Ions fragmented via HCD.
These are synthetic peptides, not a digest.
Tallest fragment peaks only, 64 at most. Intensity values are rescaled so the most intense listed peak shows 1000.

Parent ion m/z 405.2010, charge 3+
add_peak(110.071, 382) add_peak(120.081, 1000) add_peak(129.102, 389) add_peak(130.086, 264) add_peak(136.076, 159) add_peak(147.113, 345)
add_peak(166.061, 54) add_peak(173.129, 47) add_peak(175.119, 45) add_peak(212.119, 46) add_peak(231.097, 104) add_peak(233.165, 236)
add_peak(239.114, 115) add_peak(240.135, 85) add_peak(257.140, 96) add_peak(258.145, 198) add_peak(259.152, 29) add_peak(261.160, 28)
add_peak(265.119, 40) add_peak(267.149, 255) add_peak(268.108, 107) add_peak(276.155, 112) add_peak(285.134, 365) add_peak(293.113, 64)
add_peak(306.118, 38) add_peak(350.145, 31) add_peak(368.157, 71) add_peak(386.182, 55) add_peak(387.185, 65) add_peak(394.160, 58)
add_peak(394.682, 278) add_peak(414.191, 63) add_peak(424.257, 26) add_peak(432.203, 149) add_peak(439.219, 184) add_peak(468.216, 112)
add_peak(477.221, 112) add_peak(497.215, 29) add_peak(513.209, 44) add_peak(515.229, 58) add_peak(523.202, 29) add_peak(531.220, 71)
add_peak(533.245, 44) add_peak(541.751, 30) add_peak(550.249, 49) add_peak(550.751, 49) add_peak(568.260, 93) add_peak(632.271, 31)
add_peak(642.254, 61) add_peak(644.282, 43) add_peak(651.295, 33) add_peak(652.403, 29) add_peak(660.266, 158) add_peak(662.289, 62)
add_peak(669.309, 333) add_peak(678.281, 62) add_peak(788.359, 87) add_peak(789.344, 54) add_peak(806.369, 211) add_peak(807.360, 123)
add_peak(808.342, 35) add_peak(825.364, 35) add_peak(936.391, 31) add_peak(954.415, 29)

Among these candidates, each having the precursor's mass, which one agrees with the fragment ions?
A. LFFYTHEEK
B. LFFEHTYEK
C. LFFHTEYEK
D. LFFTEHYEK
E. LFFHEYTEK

C. b and y ions matched to peaks: 6 for A, 7 for B, 9 for C, 7 for D and 7 for E.

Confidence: 0.99
Fragment annotation: y1 at 147.113, y2 at 276.155, y3 at 439.219, y4 at 568.260, y5 at 669.309, y6 at 806.369, y7^2 at 477.221, y8^2 at 550.751, b2 at 261.160, y1-H2O at 129.102, y1-NH3 at 130.086, y2-H2O at 258.145, y4-H2O at 550.249, y5-H2O at 651.295, y6-H2O at 788.359, y6-NH3 at 789.344, y6-H2O^2 at 394.682, y7-H2O^2 at 468.216, y8-H2O^2 at 541.751, a2 at 233.165, internal-TE at 231.097, internal-HT at 239.114, internal-FH-CO at 257.140, internal-EY-CO at 265.119, internal-FH at 285.134, internal-EY at 293.113, internal-HTE-H2O at 350.145, internal-HTE at 368.157, internal-FHT at 386.182, internal-TEY at 394.160, internal-FFH at 432.203, internal-FHTE at 515.229, internal-TEYE at 523.202, internal-HTEY at 531.220, immonium H at 110.071, immonium F at 120.081, immonium Y at 136.076